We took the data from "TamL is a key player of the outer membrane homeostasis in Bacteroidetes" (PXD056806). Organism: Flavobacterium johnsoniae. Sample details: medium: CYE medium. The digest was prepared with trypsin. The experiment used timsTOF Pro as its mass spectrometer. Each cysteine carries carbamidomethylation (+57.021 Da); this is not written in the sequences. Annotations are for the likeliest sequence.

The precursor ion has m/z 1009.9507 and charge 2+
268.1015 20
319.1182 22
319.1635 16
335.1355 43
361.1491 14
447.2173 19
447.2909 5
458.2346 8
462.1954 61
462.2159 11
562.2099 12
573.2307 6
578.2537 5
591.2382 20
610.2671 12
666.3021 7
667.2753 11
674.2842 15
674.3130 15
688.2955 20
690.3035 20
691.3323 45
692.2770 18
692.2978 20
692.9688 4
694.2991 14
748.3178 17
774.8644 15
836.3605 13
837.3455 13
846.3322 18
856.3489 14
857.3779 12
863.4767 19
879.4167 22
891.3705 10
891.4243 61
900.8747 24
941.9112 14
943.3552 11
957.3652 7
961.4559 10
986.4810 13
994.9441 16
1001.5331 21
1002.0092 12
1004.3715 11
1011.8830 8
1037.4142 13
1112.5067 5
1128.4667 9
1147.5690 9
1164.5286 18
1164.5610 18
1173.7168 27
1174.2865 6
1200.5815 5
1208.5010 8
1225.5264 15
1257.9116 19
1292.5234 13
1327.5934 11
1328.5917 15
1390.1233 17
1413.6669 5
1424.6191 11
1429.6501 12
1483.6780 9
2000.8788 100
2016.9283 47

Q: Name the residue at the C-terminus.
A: Lysine, K.

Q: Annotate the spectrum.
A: 319.1635: y3 +DGK | 447.2173: y4 +Q | 578.2537: y5 +M | 691.3323: y6 +L | 891.4243: y8 +EA | 1164.5286: y10 +CI | 1327.5934: y11 +Y | 900.8747: y16 2+ | 462.1954: b5 | 591.2382: b6 +E | 692.2978: b7 +T | 1128.4667: b10 +YCI | 674.3130: y6-NH3 | 986.4810: y9-H2O | 573.2307: b6-H2O | 674.2842: b7-H2O | 837.3455: b8-H2O | 1328.5917: y11 13C

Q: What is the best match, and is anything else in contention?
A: FAGADETYCIEALMQDGK
Probability: 0.99
Next best: nothing close

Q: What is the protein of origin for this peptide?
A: Proline--tRNA ligase (proS, A5FA31), residues 218 to 235.

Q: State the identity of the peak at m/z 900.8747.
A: At m/z 900.8747 the ion is y16 2+, which denotes the last 16 residues (GADETYCIEALMQDGK), charge 2+.

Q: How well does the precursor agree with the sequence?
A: The error is +5.3 ppm relative to the theoretical m/z of 1009.9453.

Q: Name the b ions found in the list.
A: b5, b6, b7 and b10.